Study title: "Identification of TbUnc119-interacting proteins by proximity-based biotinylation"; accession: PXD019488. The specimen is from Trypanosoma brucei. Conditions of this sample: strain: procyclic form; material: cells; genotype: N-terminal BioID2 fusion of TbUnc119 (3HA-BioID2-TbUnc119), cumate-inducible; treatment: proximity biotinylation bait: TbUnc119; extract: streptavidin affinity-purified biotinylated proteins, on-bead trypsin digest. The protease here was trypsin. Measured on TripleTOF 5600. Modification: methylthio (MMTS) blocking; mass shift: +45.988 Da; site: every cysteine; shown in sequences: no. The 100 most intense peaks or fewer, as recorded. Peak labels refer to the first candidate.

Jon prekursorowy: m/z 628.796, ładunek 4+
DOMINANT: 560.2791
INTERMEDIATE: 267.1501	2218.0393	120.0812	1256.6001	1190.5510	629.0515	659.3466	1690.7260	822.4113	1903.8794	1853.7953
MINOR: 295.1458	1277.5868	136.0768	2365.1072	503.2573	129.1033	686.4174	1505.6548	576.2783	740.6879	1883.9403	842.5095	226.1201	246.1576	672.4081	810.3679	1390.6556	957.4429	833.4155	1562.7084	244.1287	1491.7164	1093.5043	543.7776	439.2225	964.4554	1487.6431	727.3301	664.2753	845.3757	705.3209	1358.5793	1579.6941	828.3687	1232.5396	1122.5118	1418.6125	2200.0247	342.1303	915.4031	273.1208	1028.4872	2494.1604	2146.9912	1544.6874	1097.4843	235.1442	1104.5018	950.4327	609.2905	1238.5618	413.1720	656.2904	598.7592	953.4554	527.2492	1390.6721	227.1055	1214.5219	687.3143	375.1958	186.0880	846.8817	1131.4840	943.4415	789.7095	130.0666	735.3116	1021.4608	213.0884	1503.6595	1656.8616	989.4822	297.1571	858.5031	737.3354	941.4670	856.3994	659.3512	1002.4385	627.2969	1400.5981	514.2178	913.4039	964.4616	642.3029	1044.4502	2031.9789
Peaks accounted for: 120.0812 F immonium; 129.1033 y1-H2O; 130.0666 y2-NH3^2; 136.0768 Y immonium; 267.1501 a2; 295.1458 b2; 342.1303 internal PDE; 439.2225 y3; 514.2178 internal PDEAT; 576.2783 y4; 609.2905 b11-H2O^2; 627.2969 internal PDEATL; 687.3143 y5-H2O; 705.3209 y5; 833.4155 y6; 943.4415 y16-H2O^2; 950.4327 b8; 964.4554 y7; 1021.4608 b9; 1028.4872 b18-H2O^2; 1093.5043 y8; 1104.5018 b10-H2O; 1122.5118 b10; 1190.5510 y9; 1256.6001 p^2; 1277.5868 y10; 1390.6721 y11; 1491.7164 y12; 1903.8794 y16; 2031.9789 y17; 2146.9912 y18; 2200.0247 y19-H2O; 2218.0393 y19; 2365.1072 y20
Peptide call: FFADKPDEATLSPEMKEHYEK
Confidence: very high, 99%
Modified residues: none
Chemical formula: C113H166N26O37S
Monoisotopic mass: 2511.1628 Da
Explained intensity: 44%
Taxon: Trypanosoma brucei
Neutral mass: 2511.155 Da
Stretches of unproven order: P6-E8, Y19-K21